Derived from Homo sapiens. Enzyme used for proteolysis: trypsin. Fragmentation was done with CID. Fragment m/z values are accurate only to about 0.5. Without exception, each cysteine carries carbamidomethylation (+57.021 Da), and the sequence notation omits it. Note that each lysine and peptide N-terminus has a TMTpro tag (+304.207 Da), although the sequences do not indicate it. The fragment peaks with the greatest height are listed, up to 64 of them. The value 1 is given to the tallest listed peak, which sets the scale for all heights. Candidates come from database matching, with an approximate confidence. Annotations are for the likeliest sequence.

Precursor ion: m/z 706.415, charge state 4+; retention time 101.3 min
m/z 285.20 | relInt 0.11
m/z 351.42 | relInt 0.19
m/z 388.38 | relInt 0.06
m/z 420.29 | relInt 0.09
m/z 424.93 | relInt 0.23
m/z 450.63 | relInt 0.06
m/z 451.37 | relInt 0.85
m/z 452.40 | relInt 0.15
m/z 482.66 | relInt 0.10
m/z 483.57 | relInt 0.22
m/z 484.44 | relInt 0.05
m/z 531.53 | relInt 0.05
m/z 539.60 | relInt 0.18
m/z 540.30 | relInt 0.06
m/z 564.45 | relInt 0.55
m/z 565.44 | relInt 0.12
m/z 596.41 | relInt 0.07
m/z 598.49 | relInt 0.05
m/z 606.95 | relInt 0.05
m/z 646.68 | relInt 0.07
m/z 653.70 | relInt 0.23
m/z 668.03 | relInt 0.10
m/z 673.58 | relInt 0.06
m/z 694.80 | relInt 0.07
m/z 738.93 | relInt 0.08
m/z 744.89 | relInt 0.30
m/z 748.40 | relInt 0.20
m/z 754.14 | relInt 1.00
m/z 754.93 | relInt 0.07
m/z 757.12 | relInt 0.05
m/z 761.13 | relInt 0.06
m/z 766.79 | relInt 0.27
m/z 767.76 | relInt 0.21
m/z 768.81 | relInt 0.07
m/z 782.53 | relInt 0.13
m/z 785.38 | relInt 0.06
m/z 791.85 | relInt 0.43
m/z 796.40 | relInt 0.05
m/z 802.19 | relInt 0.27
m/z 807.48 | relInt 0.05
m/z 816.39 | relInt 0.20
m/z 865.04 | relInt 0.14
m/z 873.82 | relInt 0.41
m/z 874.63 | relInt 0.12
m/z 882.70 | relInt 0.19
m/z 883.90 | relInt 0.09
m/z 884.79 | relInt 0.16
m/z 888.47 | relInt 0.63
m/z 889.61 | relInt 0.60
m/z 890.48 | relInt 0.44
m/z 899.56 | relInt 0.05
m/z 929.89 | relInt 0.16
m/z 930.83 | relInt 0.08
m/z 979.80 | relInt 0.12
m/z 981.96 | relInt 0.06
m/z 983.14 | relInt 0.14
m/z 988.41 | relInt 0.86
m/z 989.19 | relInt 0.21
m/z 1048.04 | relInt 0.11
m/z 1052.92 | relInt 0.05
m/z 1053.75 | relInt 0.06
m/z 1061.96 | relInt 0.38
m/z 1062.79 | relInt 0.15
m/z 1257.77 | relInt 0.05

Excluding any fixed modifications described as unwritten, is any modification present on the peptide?
No reportable modification.

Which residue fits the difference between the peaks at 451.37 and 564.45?
Measured gap 113.08 versus residue mass 113.08: a match to leucine or isoleucine (L/I).

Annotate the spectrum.
451.37 (y1) | 564.45 (y2) | 351.42 (y3^2) | 424.93 (y4^2) | 539.60 (y6^2) | 646.68 (y8^2) | 929.89 (y13^2) | 802.19 (y15^3) | 420.29 (b1) | 483.57 (b3^2) | 596.41 (b5^2) | 653.70 (b6^2) | 766.79 (b8^2) | 873.82 (b10^2) | 988.41 (b12^2) | 1061.96 (b13^2) | 754.14 (b14^3) | 791.85 (b15^3) | 816.39 (y11^2 or b9^2) | 452.40 (y1+i) | 565.44 (y2+i)

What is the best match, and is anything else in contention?
DLKPENILVDNDFHIK (very strong, 99%)

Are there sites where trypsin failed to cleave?
Missed sites: 0.

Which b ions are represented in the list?
b1, b3, b5, b6, b8, b10, b12, b13, b14 and b15.

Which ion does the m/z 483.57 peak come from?
m/z 483.57, ion b3^2, the first 3 residues (DLK), charge 2+.